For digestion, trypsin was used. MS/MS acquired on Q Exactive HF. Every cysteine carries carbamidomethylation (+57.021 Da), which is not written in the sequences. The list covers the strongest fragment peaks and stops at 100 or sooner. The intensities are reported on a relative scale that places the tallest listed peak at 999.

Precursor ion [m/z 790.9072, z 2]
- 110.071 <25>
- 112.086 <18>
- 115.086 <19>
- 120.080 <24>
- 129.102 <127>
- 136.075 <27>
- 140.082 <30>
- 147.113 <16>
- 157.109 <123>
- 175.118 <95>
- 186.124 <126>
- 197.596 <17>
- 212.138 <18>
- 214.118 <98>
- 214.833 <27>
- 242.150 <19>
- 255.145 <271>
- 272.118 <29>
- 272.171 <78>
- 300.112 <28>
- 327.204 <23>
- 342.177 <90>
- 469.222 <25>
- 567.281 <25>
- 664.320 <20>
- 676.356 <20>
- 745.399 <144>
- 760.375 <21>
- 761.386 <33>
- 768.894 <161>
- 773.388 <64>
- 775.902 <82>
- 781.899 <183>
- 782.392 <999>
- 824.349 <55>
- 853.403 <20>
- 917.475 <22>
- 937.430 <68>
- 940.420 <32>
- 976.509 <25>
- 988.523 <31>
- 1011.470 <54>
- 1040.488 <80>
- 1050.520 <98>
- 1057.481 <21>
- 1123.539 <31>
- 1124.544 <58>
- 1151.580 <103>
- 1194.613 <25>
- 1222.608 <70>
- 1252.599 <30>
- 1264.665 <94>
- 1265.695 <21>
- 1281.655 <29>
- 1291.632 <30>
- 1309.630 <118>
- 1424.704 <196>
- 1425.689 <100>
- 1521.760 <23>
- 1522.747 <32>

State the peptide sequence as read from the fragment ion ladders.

Precursor neutral mass is 1579.800 Da (m/z 790.9072, charge state 2+).

y series from the C-terminal end, starting value H2O + H+ (19.018):
y1 175.118: +156.100 = R
y2 272.171: +97.053 = P
y(n) 917.475: +645.304 = a gap of unknown composition
y(n) 988.523: +71.048 = A
y(n) 1264.665: +276.142 = a gap that may be L/I + Y (this step gives no order)
y(n) 1424.704: +160.039 = C(+57.02)
Step from the final y ion to the whole peptide (MH+): 156.10 = R

b ladder as read from the N-terminus, with a proton (1.007) as the base:
b(n) 664.320: +663.313 = a gap of unknown composition
b(n) 824.349: +160.029 = C(+57.02)
b(n) 937.430: +113.081 = L/I
b(n) 1050.520: +113.090 = L/I
b(n) 1151.580: +101.060 = T
b(n) 1222.608: +71.028 = A
b(n) 1309.630: +87.022 = S
Subtract the last b ion from the whole peptide (MH+, less water): 253.17 = a gap that may be P + R (this step gives no order)

What the steps support is RC(276.142 Da)ACLLTASPR; they leave the rest open. L is written for L/I.

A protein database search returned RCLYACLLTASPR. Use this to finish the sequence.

- LY: calculated 276.147, observed 276.142
The whole peptide comes to 1579.796 Da, against 1579.800 measured.

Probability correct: 99%
Fragment assignments:
112.086  immonium R-NH3
136.075  immonium Y
157.109  y1-H2O
175.118  y1
255.145  y2-NH3
272.171  y2
300.112  b2-NH3
342.177  y3-NH3
469.222  b7^2
567.281  b9-H2O^2
664.320  b5
781.899  precursor-H2O^2
782.392  precursor-NH3^2
824.349  b6
917.475  y8
937.430  b7
988.523  y9
1050.520  b8
1151.580  b9
1194.613  a10
1222.608  b10
1264.665  y11
1291.632  b11-H2O
1309.630  b11
1424.704  y12